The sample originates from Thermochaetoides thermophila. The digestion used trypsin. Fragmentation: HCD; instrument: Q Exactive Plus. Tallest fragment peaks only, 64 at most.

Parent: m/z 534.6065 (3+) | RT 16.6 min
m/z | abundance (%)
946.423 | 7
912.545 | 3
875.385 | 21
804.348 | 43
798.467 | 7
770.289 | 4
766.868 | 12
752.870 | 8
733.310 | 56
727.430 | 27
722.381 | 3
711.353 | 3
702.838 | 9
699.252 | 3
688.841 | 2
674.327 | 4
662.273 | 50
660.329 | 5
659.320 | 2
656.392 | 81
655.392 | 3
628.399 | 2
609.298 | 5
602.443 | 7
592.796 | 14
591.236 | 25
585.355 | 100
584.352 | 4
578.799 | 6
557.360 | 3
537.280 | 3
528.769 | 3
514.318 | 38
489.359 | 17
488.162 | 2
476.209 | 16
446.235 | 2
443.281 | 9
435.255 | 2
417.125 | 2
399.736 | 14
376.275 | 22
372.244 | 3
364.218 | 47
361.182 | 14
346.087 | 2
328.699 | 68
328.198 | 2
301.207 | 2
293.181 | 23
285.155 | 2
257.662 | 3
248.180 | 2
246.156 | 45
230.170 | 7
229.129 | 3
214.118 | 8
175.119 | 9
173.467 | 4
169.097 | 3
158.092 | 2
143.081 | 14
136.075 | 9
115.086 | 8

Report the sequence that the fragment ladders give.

Precursor (3+) at m/z 534.6065: neutral mass 1600.798 Da.

y series from the C-terminal end, starting value H2O + H+ (19.018):
y1 175.119: +156.101 = R
y2 246.156: +71.037 = A
y3 361.182: +115.026 = D
y4 476.209: +115.027 = D
y5 591.236: +115.027 = D
y6 662.273: +71.037 = A
y7 733.310: +71.037 = A
y8 804.348: +71.038 = A
y9 875.385: +71.037 = A
y10 946.423: +71.038 = A
From the last y ion to the intact peptide (MH+): 655.38 = a stretch of undetermined residues

Stepping through the b ions from the N-terminus, beginning from a proton (1.007):
b1 301.207: +300.200 = A with the terminal +229.16
b2 372.244: +71.037 = A
b3 443.281: +71.037 = A
b4 514.318: +71.037 = A
b5 585.355: +71.037 = A
b6 656.392: +71.037 = A
b7 727.430: +71.038 = A
b8 798.467: +71.037 = A

Spectrum assigned to [TMT6plex]-AAAAAAAAAAADDDAR (calc. 1600.801 Da).

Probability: 99%
Ion assignments: int. AA-28 = 115.086; int. AA = 143.081; y1-17 = 158.092; y1 = 175.119; int. AAA = 214.118; y2-17 = 229.129; intact tag = 230.170; y2 = 246.156; int. AAAA = 285.155; b1 = 301.207; int. DDD = 346.087; y3 = 361.182; b2 = 372.244; int. ADDD = 417.125; b3 = 443.281; y4 = 476.209; b4 = 514.318; a5 = 557.360; b5 = 585.355; y5 = 591.236; a6 = 628.399; b6 = 656.392; y6 = 662.273; b7 = 727.430; y7 = 733.310; b8 = 798.467; y8 = 804.348; y9 = 875.385; y10 = 946.423